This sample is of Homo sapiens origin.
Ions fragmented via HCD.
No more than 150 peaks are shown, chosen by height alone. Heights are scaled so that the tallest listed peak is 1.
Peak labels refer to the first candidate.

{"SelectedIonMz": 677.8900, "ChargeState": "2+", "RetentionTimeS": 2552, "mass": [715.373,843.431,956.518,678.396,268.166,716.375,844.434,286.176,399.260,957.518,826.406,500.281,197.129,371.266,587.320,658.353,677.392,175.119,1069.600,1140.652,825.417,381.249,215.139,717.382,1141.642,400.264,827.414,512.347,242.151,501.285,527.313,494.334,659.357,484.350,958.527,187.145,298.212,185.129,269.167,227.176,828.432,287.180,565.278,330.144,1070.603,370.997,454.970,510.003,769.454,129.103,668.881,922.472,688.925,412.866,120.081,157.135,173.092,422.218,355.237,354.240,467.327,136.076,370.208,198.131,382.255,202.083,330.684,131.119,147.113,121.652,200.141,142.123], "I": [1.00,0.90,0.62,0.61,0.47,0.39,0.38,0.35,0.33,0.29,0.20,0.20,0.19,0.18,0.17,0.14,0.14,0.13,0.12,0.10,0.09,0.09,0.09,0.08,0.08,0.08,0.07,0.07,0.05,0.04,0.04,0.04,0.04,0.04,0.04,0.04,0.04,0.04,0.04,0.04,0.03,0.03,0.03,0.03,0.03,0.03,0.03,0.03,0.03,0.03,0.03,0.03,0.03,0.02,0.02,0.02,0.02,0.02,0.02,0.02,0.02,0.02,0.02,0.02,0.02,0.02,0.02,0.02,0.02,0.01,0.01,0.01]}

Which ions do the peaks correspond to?
m/z 175.119: y1 +R
m/z 500.281: y4 +PVE
m/z 587.320: y5 +S
m/z 658.353: y6 +A
m/z 715.373: y7 +G
m/z 843.431: y8 +Q
m/z 422.218: y8++
m/z 956.518: y9 +L
m/z 1069.600: y10 +L
m/z 215.139: b2 +LT
m/z 286.176: b3 +A
m/z 399.260: b4 +L
m/z 512.347: b5 +L
m/z 825.417: y8-H2O
m/z 826.406: y8-NH3
m/z 197.129: b2-H2O
m/z 268.166: b3-H2O
m/z 381.249: b4-H2O
m/z 494.334: b5-H2O
m/z 187.145: a2
m/z 371.266: a4
m/z 484.350: a5
m/z 668.881: precursor-H2O++
m/z 157.135: int AL-CO
m/z 173.092: int TA
m/z 185.129: int AL
m/z 227.176: int LL
m/z 242.151: int LQ
m/z 298.212: int ALL
m/z 355.237: int LLQ
m/z 370.208: int LQGA
m/z 198.131: b2-H2O iso1
m/z 269.167: b3-H2O iso1
m/z 287.180: b3 iso1
m/z 382.255: b4-H2O iso1
m/z 400.264: b4 iso1
m/z 501.285: y4 iso1
m/z 659.357: y6 iso1
m/z 716.375: y7 iso1
m/z 717.382: y7 iso2
m/z 827.414: y8-NH3 iso1
m/z 844.434: y8 iso1
m/z 957.518: y9 iso1
m/z 958.527: y9 iso2
m/z 1070.603: y10 iso1

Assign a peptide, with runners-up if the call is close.
LTALLQGASPVER, 99%

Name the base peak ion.
The ion at m/z 715.373 is y7, corresponding to the last 7 residues (GASPVER), charge 1+.